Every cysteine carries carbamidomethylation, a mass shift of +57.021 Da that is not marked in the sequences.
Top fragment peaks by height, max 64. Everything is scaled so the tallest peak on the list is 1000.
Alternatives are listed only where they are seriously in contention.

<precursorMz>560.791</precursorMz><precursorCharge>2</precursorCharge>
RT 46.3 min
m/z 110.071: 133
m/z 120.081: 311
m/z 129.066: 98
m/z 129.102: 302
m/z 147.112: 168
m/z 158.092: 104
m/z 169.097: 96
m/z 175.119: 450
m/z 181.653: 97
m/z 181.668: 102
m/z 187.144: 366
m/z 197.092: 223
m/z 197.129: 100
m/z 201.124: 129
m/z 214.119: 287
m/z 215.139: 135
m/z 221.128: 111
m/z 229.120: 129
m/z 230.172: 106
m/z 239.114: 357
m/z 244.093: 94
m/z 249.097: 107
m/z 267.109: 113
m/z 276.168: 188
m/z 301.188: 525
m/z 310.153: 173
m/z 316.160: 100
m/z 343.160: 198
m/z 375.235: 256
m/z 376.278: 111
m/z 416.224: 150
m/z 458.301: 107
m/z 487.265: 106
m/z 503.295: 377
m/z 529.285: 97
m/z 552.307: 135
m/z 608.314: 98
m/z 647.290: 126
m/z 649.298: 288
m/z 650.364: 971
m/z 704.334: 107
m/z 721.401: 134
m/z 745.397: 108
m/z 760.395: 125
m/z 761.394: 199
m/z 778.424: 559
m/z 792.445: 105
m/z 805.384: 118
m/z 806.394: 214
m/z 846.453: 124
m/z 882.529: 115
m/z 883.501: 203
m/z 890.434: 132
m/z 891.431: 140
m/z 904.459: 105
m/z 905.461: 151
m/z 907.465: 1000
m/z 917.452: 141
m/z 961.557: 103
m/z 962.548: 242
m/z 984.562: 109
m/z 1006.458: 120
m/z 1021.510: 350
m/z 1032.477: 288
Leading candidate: VNEQFQVTR
How sure: 99%
Modifications: none; Formula: C48H77N15O16; Calculated monoisotopic mass: 1119.5673 Da; Protein match: Probable malate:quinone oxidoreductase (mqo, P9WJP5); Protein positions: 83-91; Order not shown by the fragments: none
Peak annotations: 175.119 y1, 276.168 y2, 375.235 y3, 503.295 y4, 650.364 y5, 778.424 y6, 907.465 y7, 1021.510 y8, 214.119 b2, 343.160 b3, 158.092 y1-NH3, 761.394 y6-NH3, 890.434 y7-NH3, 197.092 b2-NH3, 201.124 int. VT, 244.093 int. NE, 120.081 immonium F, 891.431 y7-NH3 isotope
Probably mixed in: THAIGQIVPGK (2+), giving 147.112 y1, 239.114 b2, 301.188 y3, 310.153 b3, 608.314 b6, 721.401 b7

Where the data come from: Sample origin: Mycobacterium tuberculosis H37Rv. Protease for the digest: trypsin. The mass spectrometer was Orbitrap Eclipse.